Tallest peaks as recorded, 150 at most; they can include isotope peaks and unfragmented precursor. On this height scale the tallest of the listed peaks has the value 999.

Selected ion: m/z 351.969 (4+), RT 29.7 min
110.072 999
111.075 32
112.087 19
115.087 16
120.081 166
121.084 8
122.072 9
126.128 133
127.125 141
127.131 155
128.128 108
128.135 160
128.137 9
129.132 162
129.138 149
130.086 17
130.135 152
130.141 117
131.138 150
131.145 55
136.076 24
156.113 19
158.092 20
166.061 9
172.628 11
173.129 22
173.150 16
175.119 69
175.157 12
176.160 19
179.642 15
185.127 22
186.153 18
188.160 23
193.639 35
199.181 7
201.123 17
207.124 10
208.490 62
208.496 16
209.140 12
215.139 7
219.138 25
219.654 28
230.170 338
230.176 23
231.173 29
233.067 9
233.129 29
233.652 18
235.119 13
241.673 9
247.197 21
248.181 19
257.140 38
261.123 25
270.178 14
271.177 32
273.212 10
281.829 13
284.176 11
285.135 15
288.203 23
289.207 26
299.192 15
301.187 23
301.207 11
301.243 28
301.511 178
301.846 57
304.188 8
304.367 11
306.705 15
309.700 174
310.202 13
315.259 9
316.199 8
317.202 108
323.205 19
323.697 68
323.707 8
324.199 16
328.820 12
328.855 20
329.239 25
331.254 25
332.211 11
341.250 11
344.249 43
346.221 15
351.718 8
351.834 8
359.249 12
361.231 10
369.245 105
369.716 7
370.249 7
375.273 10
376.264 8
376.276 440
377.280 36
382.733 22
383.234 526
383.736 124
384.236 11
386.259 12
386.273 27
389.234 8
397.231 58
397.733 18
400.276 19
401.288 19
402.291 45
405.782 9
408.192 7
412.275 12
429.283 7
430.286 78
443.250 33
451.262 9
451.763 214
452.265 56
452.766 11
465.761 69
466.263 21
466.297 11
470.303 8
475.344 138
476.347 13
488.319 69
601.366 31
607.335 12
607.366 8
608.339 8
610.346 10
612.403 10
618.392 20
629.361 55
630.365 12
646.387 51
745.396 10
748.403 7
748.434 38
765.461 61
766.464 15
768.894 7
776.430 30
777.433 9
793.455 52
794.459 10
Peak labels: 110.072 Imm-H | 376.276 y1 | 230.170 tag ion | 120.081 Imm-F | 129.132 reporter | 128.135 reporter | 127.131 reporter | 130.135 reporter | 131.138 reporter | 129.138 reporter | 127.125 reporter | 475.344 y2 | 126.128 reporter | 130.141 reporter | 128.128 reporter | 465.761 b5^2 | 323.697 b3^2 | 765.461 a4 | 397.231 b4^2 | 629.361 b3-NH3 | 131.145 reporter | 793.455 b4 | 646.387 b3 | 257.140 int(FH-CO) | 377.280 y1 iso1 | 193.639 b1^2 | 111.075 Imm-H iso1 | 776.430 b4-NH3 | 231.173 tag ion iso1 | 233.129 int(PY-CO) | 386.273 b1 | 261.123 int(PY) | 136.076 Imm-Y | 466.263 b5^2 iso1 | 618.392 a3 | 112.087 Imm-R-NH3 | 233.652 b2-NH3^2 | 397.733 b4^2 iso1 | 324.199 b3^2 iso1 | 285.135 int(FH) | 306.705 y3^2 | 766.464 a4 iso1 | 476.347 y2 iso1 | 359.249 y1-NH3 | 630.365 b3-NH3 iso1 | 466.297 b2-NH3 | 794.459 b4 iso1 | 612.403 y3 | 128.137 reporter | 777.433 b4-NH3 iso1 | 121.084 Imm-F iso1 | 408.192 int(PYF)
Possible sequences: {"(+229.16)-RPYFHVK(+229.16)": "95%"}
Mods: a TMT 6/10/11-plex tag on the N-terminus and a TMT 6/10/11-plex tag on K7 | Formula: C62[13C]8H107N15[15N]2O13 | Calculated mass: 1403.8443 Da | Matched intensity: 59% | Cleavages seen: 5 of 6 | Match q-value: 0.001 | Source protein: Pre-mRNA-processing factor 39 (PRPF39, Q86UA1) | Location: 340-346 | Species: Homo sapiens | Order taken from the database: P2-Y3

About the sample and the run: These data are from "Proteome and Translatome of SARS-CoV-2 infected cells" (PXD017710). Sample origin: Homo sapiens. Sample conditions: run type: fraction series; material: cells; fraction: 7. Enzymatic digestion was performed using trypsin. Fragmentation by HCD; spectra measured on Q Exactive HF.